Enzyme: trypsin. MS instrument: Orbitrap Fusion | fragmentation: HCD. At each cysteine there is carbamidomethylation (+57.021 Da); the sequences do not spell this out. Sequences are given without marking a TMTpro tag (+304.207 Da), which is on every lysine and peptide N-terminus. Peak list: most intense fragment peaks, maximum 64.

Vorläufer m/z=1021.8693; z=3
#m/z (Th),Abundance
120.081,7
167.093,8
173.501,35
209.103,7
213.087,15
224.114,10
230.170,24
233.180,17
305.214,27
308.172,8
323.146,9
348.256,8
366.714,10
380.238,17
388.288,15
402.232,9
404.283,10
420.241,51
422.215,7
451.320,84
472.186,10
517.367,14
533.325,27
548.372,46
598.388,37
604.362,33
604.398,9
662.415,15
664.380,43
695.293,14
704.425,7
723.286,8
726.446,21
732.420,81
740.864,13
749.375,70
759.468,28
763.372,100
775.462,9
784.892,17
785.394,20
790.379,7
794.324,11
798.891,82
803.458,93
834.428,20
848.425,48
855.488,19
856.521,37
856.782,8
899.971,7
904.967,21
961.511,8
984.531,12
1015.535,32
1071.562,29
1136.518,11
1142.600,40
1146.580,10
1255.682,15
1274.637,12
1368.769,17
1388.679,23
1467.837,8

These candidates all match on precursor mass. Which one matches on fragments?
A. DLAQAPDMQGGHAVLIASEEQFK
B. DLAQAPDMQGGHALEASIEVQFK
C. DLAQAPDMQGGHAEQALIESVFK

Answer: A

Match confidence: confident
Assignments: 120.081 = F immonium, 209.103 = HA internal, 213.087 = PD internal, 305.214 = tag ion, 308.172 = HAV internal, 323.146 = GGHA internal, 420.241 = b1, 451.320 = y1, 472.186 = PDMQ internal, 533.325 = b2, 598.388 = y2, 604.362 = b3, 704.425 = a4, 726.446 = y3, 732.420 = b4, 763.372 = b12(2+), 775.462 = a5, 790.379 = b13-NH3(2+), 798.891 = b13(2+), 803.458 = b5, 848.425 = b14(2+), 855.488 = y4, 904.967 = b15(2+), 961.511 = b16(2+), 984.531 = y5, 1015.535 = b7, 1071.562 = y6, 1142.600 = y7, 1146.580 = b8, 1255.682 = y8, 1274.637 = b9, 1368.769 = y9, 1388.679 = b11, 1467.837 = y10